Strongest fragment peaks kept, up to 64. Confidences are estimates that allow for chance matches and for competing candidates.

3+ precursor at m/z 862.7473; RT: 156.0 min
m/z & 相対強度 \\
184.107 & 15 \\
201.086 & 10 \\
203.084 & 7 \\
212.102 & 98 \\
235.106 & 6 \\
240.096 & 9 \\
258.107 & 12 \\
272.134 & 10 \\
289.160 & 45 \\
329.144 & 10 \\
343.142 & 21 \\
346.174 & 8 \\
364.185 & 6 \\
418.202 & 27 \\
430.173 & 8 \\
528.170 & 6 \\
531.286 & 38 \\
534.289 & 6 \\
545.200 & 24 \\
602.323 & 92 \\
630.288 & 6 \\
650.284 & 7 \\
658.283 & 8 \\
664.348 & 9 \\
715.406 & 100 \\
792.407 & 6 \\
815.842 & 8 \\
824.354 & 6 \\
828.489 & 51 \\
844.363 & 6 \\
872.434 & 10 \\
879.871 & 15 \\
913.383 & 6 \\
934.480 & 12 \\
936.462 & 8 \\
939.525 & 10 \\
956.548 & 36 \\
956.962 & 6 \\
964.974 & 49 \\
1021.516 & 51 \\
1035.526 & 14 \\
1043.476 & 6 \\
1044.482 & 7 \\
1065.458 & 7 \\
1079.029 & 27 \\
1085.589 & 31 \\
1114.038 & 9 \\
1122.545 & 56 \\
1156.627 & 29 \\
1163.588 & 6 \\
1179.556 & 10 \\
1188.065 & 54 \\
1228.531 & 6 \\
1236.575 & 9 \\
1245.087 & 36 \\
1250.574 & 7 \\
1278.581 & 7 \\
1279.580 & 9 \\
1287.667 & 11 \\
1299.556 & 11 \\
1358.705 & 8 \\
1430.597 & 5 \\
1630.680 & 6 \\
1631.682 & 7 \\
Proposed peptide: SNM[+15.9949]SDLGQSLYAM[+15.9949]AEQLIALENR
Reliability: good
Formula: C107H176N30O40S2
Mass error: +3.8 ppm
Explained intensity: 40%
Bond coverage: 9 of 22
Observed mass: 2585.220 Da
Order taken from the database: S1-M13, N22-R23
Fragment matches:
  272.134 y_2-NH3
  289.160 y_2
  329.144 AEQ internal
  346.174 SLY-H2O internal
  364.185 SLY internal
  418.202 y_3
  531.286 y_4
  534.289 y_9-H2O^2
  602.323 y_5
  715.406 y_6
  828.489 y_7
  939.525 y_8-NH3
  956.548 y_8
  1085.589 y_9
  1156.627 y_10
  1430.597 b_13

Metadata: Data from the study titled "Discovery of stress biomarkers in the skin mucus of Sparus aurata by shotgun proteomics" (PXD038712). The sample originates from Sparus aurata. Experimental condition: material: skin mucus; treatment: hypoxia. Digestion enzyme: trypsin. The peptides were measured on Q Exactive.